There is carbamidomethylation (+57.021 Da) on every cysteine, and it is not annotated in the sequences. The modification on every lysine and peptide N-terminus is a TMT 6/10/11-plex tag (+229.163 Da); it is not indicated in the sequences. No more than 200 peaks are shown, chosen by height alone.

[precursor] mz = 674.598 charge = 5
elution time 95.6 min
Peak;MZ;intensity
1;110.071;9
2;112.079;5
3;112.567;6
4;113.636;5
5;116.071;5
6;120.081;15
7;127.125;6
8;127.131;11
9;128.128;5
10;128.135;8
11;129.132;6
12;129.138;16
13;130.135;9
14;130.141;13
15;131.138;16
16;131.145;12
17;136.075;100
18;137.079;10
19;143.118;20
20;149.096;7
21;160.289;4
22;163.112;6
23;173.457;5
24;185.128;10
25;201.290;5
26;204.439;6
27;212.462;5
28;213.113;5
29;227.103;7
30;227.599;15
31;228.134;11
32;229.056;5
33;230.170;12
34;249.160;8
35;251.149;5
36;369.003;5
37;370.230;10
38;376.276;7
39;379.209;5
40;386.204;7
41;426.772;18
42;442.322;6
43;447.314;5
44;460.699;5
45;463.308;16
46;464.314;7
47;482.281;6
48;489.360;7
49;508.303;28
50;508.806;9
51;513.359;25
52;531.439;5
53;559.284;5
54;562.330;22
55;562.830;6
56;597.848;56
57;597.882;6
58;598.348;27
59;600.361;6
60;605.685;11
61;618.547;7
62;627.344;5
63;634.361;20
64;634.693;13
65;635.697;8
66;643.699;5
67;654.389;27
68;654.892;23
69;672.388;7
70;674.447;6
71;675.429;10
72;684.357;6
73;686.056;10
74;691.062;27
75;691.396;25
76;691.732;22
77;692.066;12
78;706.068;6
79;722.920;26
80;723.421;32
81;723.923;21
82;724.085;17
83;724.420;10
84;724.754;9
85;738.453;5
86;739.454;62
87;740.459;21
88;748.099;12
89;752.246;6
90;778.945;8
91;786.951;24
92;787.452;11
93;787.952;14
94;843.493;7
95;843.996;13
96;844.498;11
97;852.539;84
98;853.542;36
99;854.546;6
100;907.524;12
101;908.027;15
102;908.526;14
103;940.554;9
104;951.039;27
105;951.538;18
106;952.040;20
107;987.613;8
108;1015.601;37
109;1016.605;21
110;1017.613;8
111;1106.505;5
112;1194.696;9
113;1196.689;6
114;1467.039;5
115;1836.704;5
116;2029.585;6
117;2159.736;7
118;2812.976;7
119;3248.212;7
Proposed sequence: IVAPELYIAVGISGAIQHLAGMKDSK 0.99
PTMs: only the fixed ones | Monoisotopic mass: 3367.9510 Da | Intensity explained: 75% | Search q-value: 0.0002 | From protein: Electron transfer flavoprotein subunit alpha, mitochondrial (Etfa, Q99LC5) | Precursor neutral mass: 3367.954 Da
Fragment assignments:
136.075 → Imm-Y
852.539 → b6
739.454 → b5
597.848 → y7^2
1015.601 → b7
853.542 → b6+i
723.421 → y9^2+i
598.348 → y7^2+i
951.039 → y14^2
654.389 → y8^2
691.062 → y16^3
722.920 → y9^2
513.359 → b3
691.396 → y16^3+i
786.951 → y10^2
654.892 → y8^2+i
691.732 → y16^3+2i
562.330 → y6^2
1016.605 → b7+i
723.923 → y9^2+2i
740.459 → b5+i
952.040 → y14^2+2i
634.361 → y14^3
951.538 → y14^2+i
724.085 → y17^3
129.138 → tag reporter
131.138 → tag reporter
463.308 → y2
908.027 → y13^2+i
908.526 → y13^2+2i
787.952 → y10^2+2i
843.996 → y11^2+i
634.693 → y14^3+i
130.141 → tag reporter
907.524 → y13^2
692.066 → y16^3+3i
131.145 → tag reporter
230.170 → whole tag
127.131 → tag reporter
228.134 → int. AVG
787.452 → y10^2+i
844.498 → y11^2+2i
724.420 → y17^3+i
185.128 → int. IA
137.079 → Imm-Y+i
724.754 → y17^3+2i
130.135 → tag reporter
110.071 → Imm-H
1194.696 → y7
987.613 → a7
1017.613 → b7+2i
128.135 → tag reporter
227.103 → int. PE
376.276 → y1
464.314 → y2+i
843.493 → y11^2
854.546 → b6+2i
442.322 → b2
129.132 → tag reporter
562.830 → y6^2+i
482.281 → y9^3
127.125 → tag reporter
251.149 → int. HL
379.209 → int. IQH
128.128 → tag reporter

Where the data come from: Sample from Mus musculus. Tissue lysis in RIPA, acetone precipitation, trypsin digestion, TMT11plex labelling, ZIC-HILIC glycopeptide enrichment; Vanquish Neo nanoLC, Orbitrap Exploris 240, DDA stepped HCD. Sample details: strain: C57BL/6N; sex: male and female mixed in TMT set. The digest was prepared with trypsin. Mass spectrometer: Orbitrap Exploris 240. Fragmentation method: HCD.